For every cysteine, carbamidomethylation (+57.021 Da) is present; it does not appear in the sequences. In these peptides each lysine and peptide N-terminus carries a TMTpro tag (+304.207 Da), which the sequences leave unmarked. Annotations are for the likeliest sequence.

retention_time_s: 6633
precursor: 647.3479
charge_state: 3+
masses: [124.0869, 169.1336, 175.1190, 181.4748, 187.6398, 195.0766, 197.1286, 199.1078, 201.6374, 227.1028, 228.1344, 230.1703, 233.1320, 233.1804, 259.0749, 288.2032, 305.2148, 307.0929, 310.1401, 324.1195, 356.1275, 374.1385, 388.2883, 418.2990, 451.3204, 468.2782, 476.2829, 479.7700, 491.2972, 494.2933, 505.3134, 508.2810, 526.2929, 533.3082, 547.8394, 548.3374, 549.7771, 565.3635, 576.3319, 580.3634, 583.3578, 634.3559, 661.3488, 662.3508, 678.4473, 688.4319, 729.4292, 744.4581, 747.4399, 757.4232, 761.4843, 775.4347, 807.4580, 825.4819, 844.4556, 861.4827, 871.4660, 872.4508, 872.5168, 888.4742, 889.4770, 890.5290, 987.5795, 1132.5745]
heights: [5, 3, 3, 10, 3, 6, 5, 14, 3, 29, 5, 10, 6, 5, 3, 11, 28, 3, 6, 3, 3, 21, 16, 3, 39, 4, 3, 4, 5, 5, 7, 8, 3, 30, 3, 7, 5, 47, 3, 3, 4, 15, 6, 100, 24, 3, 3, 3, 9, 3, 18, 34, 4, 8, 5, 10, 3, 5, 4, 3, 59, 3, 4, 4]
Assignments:
m/z 199.1078: int PE-CO
m/z 227.1028: int PE
m/z 228.1344: int IN
m/z 305.2148: whole tag
m/z 356.1275: int PEM[Oxidation]-H2O
m/z 374.1385: int PEM[Oxidation]
m/z 451.3204: y1
m/z 494.2933: y6-CH4SO(2+)
m/z 505.3134: a2
m/z 526.2929: y6(2+)
m/z 533.3082: b2
m/z 548.3374: y2-NH3
m/z 565.3635: y2
m/z 634.3559: a3
m/z 662.3508: b3
m/z 678.4473: y3
m/z 747.4399: a4
m/z 757.4232: b4-H2O
m/z 761.4843: y4-CH4SO
m/z 775.4347: b4
m/z 825.4819: y4
m/z 861.4827: a5
m/z 871.4660: b5-H2O
m/z 872.4508: b5-NH3
m/z 889.4770: b5
m/z 890.5290: y5-CH4SO
m/z 987.5795: y6-CH4SO
Interpretation: PMEINPEM[Oxidation]LNK (90%)
PTMs: oxidation on M8; Calculated mass: 1939.0404 Da; Mass error: -9.5 ppm; Matched intensity: 75%; Measured neutral mass: 1939.022 Da

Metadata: Species listed for the study: Homo sapiens and Mus musculus. The study tests whether the enzyme PCMT1 forms the C-terminal cyclic imide degron recognised by cereblon (CRBN), and how PCMT1 and CRBN regulate substrates such as GLUL and PPA1. The deposited runs are high-pH fractions of one TMT-multiplexed proteome of hippocampus from wild-type and Crbn knockout mice, with 4 mice per genotype. Conditions of this sample: run type: fraction series; material: hippocampus; tmt channels: wild type and Crbn knockout mice (4 each); fraction: 7. The protease used was trypsin. Setup: Orbitrap Eclipse, HCD.